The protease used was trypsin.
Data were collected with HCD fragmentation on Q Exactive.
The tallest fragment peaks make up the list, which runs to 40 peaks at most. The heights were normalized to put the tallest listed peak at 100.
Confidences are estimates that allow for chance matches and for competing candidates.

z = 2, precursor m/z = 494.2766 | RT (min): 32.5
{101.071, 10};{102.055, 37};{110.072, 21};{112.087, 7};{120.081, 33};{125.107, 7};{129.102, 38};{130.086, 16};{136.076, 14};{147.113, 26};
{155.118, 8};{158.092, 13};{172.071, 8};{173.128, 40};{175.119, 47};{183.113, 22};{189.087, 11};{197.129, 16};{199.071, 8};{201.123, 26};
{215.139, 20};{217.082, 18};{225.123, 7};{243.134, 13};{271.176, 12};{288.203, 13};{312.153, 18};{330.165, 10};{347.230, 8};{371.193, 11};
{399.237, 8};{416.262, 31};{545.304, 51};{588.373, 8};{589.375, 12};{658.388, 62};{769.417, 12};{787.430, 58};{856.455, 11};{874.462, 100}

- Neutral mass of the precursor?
  It is 986.539 Da, since (m/z − 1.00728) × 2 gives that value.

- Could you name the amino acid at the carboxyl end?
  Arginine (R)

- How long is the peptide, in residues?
  Peptide length = 8 residues.

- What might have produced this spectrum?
  LSELEQLR [0.99]

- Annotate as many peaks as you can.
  {"101.071": "Q immonium", "102.055": "E immonium", "112.087": "R-NH3 immonium", "158.092": "y1-NH3", "173.128": "a2", "175.119": "y1", "183.113": "b2-H2O", "189.087": "internal SE-CO", "199.071": "internal SE-H2O", "201.123": "b2", "215.139": "internal EL-CO", "217.082": "internal SE", "225.123": "internal EL-H2O", "243.134": "internal EL", "271.176": "y2-NH3", "288.203": "y2", "312.153": "b3-H2O", "330.165": "b3", "371.193": "internal LEQ", "399.237": "y3-NH3", "416.262": "y3", "545.304": "y4", "658.388": "y5", "769.417": "y6-H2O", "787.430": "y6", "856.455": "y7-H2O", "874.462": "y7"}